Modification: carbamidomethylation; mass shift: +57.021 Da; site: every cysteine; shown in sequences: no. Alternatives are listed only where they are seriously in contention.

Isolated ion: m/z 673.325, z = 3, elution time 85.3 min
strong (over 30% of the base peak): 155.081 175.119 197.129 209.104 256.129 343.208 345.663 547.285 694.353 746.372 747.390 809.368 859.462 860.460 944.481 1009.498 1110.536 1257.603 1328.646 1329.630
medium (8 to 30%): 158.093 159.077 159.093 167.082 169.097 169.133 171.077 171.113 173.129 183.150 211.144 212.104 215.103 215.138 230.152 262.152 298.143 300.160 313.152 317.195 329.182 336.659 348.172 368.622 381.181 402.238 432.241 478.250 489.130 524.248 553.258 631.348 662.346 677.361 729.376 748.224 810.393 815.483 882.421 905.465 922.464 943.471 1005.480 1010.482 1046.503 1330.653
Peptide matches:
1. PGTPEAHAFTSLDFTEAAR (prob. 99%)
Chemical formula: C89H132N24O30
Calculated monoisotopic mass: 2016.9541 Da
Bonds covered: 13 of 18
Organism: Cupriavidus metallidurans
Order not fixed by the main ion series: P1-G2, P4-A6, T15-E16
Peak labels: b2 at 155.08, y1-NH3 at 158.09, y1 at 175.12, b3 at 256.13, y3 at 317.20, b7-H2O++ at 336.66, b7++ at 345.66, b8++ at 381.18, y5 at 547.29, b6 at 553.26, y6 at 694.35, y7 at 809.37, y8 at 922.46, y9 at 1009.50, y10 at 1110.54, y11 at 1257.60, y12 at 1328.65

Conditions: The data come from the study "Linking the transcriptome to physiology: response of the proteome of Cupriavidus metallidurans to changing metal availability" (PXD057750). The sample is from Cupriavidus metallidurans CH34. The sample: medium: Tris-buffered mineral salt medium with sodium gluconate. Protease: trypsin. Instrument and fragmentation method: Orbitrap Exploris 480, HCD.